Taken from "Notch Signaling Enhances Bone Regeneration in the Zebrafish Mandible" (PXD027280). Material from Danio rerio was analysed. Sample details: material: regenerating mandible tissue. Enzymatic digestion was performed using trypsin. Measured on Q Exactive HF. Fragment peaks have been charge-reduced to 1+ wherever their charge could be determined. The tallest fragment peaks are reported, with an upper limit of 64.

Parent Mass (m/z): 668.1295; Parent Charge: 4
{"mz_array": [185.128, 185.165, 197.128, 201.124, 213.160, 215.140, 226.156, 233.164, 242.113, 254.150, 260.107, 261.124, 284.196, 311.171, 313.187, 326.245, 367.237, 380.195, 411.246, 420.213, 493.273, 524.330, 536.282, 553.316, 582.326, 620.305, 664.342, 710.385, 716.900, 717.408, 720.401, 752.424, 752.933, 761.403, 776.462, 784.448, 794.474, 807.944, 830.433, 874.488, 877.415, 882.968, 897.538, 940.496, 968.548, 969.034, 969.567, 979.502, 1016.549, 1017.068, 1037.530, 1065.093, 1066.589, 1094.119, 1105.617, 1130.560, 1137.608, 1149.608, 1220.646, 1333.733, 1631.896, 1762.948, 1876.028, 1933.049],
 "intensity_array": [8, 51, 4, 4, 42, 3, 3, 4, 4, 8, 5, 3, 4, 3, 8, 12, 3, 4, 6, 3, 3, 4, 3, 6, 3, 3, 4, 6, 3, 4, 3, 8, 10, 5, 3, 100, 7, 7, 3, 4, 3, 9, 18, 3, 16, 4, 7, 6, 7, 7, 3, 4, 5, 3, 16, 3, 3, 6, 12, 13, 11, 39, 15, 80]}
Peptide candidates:
1. LVLASGPVGIMQAVLDHAIPYLHVR (confidence 0.99)
Mods: none; Monoisotopic mass: 2668.4887 Da; Mass error: +0.1 ppm; Cleavages seen: 17 of 24; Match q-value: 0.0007; From protein: Isovaleryl-CoA dehydrogenase, mitochondrial (ivd, Q7ZTH9); Protein's organism: Danio rerio; Measured neutral mass: 2668.489 Da
Annotated peaks: 185.128 is internal-LA, 185.165 is a(2), 197.128 is internal-PV, 213.160 is b(2), 242.113 is internal-SGP, 254.150 is internal-GPV, 260.107 is internal-MQ, 261.124 is internal-PY, 284.196 is internal-VLA, 311.171 is internal-GPVG, 326.245 is b(3), 411.246 is y(3), 524.330 is y(4), 553.316 is y(9)++, 710.385 is y(19)+++, 716.900 is y(12)++, 717.408 is y(12)++ isotope, 752.424 is y(13)++, 752.933 is y(13)++ isotope, 776.462 is b(9)-H2O, 784.448 is y(6), 794.474 is b(9), 807.944 is y(14)-NH3++, 897.538 is y(7), 1016.549 is y(18)++, 1065.093 is y(19)++, 1105.617 is y(9), 1220.646 is y(10), 1333.733 is y(11), 1631.896 is y(14), 1762.948 is y(15), 1876.028 is y(16), 1933.049 is y(17)